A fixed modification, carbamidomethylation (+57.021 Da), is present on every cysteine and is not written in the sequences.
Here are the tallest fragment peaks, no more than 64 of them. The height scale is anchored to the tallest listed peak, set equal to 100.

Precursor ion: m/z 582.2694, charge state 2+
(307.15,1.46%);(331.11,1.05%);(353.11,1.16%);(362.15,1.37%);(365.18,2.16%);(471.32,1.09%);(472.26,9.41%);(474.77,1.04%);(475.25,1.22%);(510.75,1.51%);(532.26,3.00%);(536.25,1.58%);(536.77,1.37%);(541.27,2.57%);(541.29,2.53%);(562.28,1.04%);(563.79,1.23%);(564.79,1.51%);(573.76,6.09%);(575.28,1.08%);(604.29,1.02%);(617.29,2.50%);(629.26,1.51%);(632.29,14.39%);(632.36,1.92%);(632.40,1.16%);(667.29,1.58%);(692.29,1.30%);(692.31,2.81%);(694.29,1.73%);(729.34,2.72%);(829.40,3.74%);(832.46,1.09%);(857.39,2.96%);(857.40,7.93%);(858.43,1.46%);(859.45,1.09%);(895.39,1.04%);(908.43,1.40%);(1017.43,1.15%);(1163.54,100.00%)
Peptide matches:
- SRLDCPQCK (0.99)
Modified residues: only the fixed ones
Error: +1.7 ppm
Matched intensity: 74%
Cleavages seen: 5 of 8
Measured neutral mass: 1162.524 Da
Assigned peaks:
y2 307.15
b6++ 365.18
b4 472.26
y4 532.26
precursor-NH3++ 573.76
a5 604.29
b5 632.29
y5 692.29
b6 729.34
b7 857.39
b8 1017.43
precursor 1163.54

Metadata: The sample material stems from Arabidopsis thaliana. Seedling proteins extracted in sucrose/Tris buffer, anti-GFP magnetic bead immunoprecipitation, DTT reduction, iodoacetamide alkylation, trypsin digestion; Easy-nLC 1200 coupled to timsTOF Pro LC-MS/MS. Conditions of this sample: material: seedlings; time: 10 days; extract: anti-GFP immunoprecipitation. The protease used was trypsin. Acquisition details: instrument timsTOF Pro, fragmentation CID.